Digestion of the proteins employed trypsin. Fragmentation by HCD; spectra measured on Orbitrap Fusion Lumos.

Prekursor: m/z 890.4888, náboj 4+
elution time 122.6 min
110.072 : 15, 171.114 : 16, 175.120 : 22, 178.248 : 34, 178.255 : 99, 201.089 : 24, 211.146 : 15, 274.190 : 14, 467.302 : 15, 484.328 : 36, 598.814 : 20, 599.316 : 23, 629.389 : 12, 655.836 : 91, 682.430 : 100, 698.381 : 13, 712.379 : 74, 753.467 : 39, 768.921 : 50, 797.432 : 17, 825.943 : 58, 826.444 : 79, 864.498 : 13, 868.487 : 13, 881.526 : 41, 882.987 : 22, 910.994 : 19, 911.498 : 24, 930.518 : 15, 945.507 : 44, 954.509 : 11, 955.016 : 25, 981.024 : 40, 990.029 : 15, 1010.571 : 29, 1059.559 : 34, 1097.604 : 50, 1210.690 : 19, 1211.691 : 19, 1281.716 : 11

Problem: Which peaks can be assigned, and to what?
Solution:
| m/z | ion |
|---|---|
| 682.430 | y_6 |
| 655.836 | b_11²⁺ |
| 826.444 | b_15²⁺ 13C |
| 712.379 | b_12²⁺ |
| 825.943 | b_15²⁺ |
| 768.921 | b_13²⁺ |
| 1097.604 | y_10 |
| 945.507 | b_18-H2O²⁺ |
| 881.526 | y_8 |
| 981.024 | b_19-H2O²⁺ |
| 753.467 | y_7 |
| 484.328 | y_4 |
| 1059.559 | b_9 |
| 1010.571 | y_9 |
| 955.016 | b_18²⁺ 13C |
| 201.089 | int. AE |
| 911.498 | b_17²⁺ 13C |
| 599.316 | b_10²⁺ 13C |
| 175.120 | y_1 |
| 598.814 | b_10²⁺ |
| 1211.691 | y_11 13C |
| 910.994 | b_17²⁺ |
| 1210.690 | y_11 |
| 797.432 | b_14²⁺ |
| 171.114 | int. AV |
| 930.518 | b_8 |
| 211.146 | int. PL |
| 467.302 | y_4-NH3 |
| 110.072 | immonium H |
| 990.029 | b_19²⁺ |
| 274.190 | y_2 |
| 864.498 | y_8-NH3 |
| 629.389 | b_5 |
| 954.509 | b_18²⁺ |
| 1281.716 | y_12 |

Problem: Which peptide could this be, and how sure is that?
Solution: (+229.16)-TGAAVTAEEHNIIGGLGSAVAEALSEQAPTPLVR (99%)

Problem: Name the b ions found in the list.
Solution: b5, b8, b9, b10, b11, b12, b13, b14, b15, b17, b18 and b19.

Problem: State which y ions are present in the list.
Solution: y1, y2, y4, y6, y7, y8, y9, y10, y11 and y12.

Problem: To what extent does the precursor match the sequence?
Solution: Computed m/z 890.4796, giving +10.3 ppm error.

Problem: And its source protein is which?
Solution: Transketolase central region (Dhaf_4744, B8FYY7), residues 240 to 273.